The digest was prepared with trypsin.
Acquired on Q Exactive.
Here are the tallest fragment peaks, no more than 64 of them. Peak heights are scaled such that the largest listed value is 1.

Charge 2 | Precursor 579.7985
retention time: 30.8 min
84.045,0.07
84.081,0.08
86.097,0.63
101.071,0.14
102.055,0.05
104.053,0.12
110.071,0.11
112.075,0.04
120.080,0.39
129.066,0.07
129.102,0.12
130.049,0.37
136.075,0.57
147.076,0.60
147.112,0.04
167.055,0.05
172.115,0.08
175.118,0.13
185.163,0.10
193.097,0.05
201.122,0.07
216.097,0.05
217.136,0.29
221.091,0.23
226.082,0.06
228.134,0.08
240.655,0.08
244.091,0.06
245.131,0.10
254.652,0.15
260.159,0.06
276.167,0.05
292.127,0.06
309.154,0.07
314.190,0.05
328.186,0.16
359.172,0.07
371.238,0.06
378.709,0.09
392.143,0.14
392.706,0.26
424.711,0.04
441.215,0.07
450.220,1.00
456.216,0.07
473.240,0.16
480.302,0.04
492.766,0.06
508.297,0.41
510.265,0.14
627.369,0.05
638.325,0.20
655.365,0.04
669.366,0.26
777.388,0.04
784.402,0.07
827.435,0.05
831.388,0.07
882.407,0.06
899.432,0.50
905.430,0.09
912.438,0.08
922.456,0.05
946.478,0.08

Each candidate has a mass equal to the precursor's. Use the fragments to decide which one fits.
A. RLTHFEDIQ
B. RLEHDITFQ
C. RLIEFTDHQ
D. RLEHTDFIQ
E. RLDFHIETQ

RLTHFEDIQ, listed as A.

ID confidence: 0.99
What each peak is: 84.045 (imm E-H2O), 86.097 (imm L/I), 101.071 (imm Q), 102.055 (imm E), 110.071 (imm H), 120.080 (imm F), 129.066 (y1-H2O), 130.049 (y1-NH3), 147.076 (y1), 254.652 (b4(2+)), 260.159 (y2), 328.186 (b5(2+)), 371.238 (b3), 392.143 (int FED), 392.706 (b6(2+)), 441.215 (b7-H2O(2+)), 450.220 (b7(2+)), 480.302 (a4), 508.297 (b4), 627.369 (a5), 655.365 (b5), 784.402 (b6), 882.407 (b7-NH3), 899.432 (b7)